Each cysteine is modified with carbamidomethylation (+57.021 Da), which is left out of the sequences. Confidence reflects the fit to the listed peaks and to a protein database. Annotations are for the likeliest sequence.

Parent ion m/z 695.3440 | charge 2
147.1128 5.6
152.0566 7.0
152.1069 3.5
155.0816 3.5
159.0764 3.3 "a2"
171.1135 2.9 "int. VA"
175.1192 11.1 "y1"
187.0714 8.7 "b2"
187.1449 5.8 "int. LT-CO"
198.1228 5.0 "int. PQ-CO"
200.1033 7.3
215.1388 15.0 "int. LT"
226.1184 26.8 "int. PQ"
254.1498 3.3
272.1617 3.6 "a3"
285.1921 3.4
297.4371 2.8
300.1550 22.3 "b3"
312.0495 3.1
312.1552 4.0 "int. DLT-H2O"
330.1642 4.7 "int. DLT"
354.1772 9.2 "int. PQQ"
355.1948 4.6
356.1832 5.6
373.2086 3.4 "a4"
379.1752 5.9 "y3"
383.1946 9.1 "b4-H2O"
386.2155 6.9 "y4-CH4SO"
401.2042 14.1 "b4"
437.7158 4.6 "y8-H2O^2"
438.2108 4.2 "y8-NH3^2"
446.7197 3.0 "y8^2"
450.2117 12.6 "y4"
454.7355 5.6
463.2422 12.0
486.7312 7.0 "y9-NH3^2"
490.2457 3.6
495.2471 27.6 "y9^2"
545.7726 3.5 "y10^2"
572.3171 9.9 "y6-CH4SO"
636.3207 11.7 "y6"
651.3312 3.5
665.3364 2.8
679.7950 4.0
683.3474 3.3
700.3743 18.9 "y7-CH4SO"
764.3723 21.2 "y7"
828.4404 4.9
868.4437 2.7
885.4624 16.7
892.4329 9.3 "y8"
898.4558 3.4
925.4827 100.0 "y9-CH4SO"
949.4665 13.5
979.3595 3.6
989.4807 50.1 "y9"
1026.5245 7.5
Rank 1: ADLTPQQSVAGM(+15.99)R - 99%
Modifications: oxidation on M12
Calculated mass: 1388.6718 Da
Matched intensity: 77%
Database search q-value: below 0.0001
Organism: Cupriavidus metallidurans
Residues whose order the peaks leave open: A1-D2, S8-V9, G11-M12

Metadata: Source species: Cupriavidus metallidurans CH34. Conditions of this sample: medium: Tris-buffered mineral salt medium with sodium gluconate. Peptides were generated by digestion with trypsin. Instrument used: Orbitrap Exploris 480. Fragmentation used: HCD.